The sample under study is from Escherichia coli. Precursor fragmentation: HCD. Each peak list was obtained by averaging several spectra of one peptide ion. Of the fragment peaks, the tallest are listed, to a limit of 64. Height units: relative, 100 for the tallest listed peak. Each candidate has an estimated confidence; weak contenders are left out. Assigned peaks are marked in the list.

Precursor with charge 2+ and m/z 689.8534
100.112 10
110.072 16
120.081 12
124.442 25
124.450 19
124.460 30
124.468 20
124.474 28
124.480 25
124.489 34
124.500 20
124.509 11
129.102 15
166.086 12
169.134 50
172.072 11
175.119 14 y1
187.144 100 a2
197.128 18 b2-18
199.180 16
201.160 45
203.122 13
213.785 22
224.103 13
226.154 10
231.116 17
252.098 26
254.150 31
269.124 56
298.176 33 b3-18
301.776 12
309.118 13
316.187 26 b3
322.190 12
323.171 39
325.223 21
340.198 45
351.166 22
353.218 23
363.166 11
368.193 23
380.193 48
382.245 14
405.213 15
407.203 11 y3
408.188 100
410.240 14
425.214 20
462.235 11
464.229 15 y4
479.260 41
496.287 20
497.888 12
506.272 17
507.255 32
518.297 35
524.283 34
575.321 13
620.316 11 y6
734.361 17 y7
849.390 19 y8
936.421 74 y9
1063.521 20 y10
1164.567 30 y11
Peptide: TLTI(me)SDNGVGMTR [near certain, 99%]
PTMs: methylation on I4; Molecular formula: C56H99N17O21S; Matched intensity: 24%; Protein: Chaperone protein HtpG (htpG, P0A6Z3); Species: Escherichia coli